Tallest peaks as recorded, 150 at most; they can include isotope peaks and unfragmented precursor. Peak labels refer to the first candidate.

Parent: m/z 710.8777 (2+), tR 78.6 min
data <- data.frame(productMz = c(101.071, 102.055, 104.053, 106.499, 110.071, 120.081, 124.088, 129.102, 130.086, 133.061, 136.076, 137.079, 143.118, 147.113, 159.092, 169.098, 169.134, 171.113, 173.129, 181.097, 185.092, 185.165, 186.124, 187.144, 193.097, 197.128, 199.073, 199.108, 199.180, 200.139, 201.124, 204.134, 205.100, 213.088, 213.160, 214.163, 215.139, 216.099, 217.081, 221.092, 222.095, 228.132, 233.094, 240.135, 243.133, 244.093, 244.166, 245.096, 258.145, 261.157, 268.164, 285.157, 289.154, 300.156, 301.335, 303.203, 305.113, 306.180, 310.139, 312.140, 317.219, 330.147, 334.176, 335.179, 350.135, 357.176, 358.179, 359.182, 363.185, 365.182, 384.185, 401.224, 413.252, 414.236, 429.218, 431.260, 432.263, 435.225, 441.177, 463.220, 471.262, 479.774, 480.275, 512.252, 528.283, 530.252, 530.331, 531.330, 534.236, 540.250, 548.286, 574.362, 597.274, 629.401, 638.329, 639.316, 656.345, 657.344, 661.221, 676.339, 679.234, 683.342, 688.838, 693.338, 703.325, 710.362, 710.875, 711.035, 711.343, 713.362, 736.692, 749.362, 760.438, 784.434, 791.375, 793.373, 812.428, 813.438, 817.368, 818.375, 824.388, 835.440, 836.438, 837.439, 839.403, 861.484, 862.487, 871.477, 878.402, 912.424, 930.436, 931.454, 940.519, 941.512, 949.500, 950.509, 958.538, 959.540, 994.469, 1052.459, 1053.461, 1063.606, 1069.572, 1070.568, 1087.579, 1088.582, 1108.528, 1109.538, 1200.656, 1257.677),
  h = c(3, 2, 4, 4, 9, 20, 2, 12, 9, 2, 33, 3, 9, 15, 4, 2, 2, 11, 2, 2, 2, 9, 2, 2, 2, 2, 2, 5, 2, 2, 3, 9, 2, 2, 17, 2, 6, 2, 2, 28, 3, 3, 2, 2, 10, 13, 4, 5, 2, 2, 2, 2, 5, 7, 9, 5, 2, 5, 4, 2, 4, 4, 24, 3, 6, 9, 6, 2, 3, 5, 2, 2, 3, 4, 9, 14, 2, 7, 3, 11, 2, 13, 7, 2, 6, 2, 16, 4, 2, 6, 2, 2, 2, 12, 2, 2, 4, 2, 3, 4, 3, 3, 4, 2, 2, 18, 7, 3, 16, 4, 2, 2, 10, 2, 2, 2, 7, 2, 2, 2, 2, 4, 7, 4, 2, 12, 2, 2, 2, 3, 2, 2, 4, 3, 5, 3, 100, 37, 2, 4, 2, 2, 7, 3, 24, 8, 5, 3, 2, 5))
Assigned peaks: 101.07 (immonium Q) | 102.06 (immonium E) | 104.05 (immonium M) | 129.10 (y1-H2O) | 130.09 (y1-NH3) | 136.08 (immonium Y) | 137.08 (immonium Y isotope) | 143.12 (int GI-CO) | 147.11 (y1) | 171.11 (int GI) | 181.10 (int PT-H2O) | 193.10 (a2) | 199.11 (int PT) | 200.14 (int VQ-CO) | 205.10 (int TM-CO) | 215.14 (int IE-CO) | 221.09 (b2) | 222.10 (b2 isotope) | 228.13 (int VQ) | 233.09 (int TM) | 243.13 (int IE) | 285.16 (int VQG) | 300.16 (int GIE) | 303.20 (y3) | 306.18 (a3) | 312.14 (int PTM-H2O) | 330.15 (int PTM) | 334.18 (b3) | 335.18 (b3 isotope) | 413.25 (y4-H2O) | 414.24 (y4-NH3) | 429.22 (int PTMV) | 431.26 (y4) | 432.26 (y4 isotope) | 435.23 (a4) | 463.22 (b4) | 471.26 (y9-NH3++) | 479.77 (y9++) | 480.28 (y9++ isotope) | 528.28 (int PTMVV) | 530.33 (y5) | 531.33 (y5 isotope) | 629.40 (y6) | 656.35 (int PTMVVQ) | 657.34 (int PTMVVQ isotope) | 710.88 (precursor++) | 760.44 (y7) | 861.48 (y8) | 862.49 (y8 isotope) | 940.52 (y9-H2O) | 958.54 (y9) | 959.54 (y9 isotope) | 1069.57 (y10-H2O) | 1070.57 (y10-H2O isotope) | 1087.58 (y10) | 1088.58 (y10 isotope) | 1200.66 (y11) | 1257.68 (y12)
Top candidate: YGIEPTMVVQGVK
Chance of being right: 99%
Molecular formula: C64H105N15O19S
Calculated mass: 1419.7432 Da
Error: -1.6 ppm
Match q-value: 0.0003
Protein match: Ubiquitin-like modifier-activating enzyme 6 (Uba6, Q8C7R4)
Protein's organism: Mus musculus
Residues the ladder does not order: G11-V12

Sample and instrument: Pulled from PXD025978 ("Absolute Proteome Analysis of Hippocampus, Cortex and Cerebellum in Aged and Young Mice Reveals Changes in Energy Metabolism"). Sampled organism(s): Mus musculus. The digest was prepared with trypsin. Spectra were recorded on Q Exactive HF using HCD fragmentation.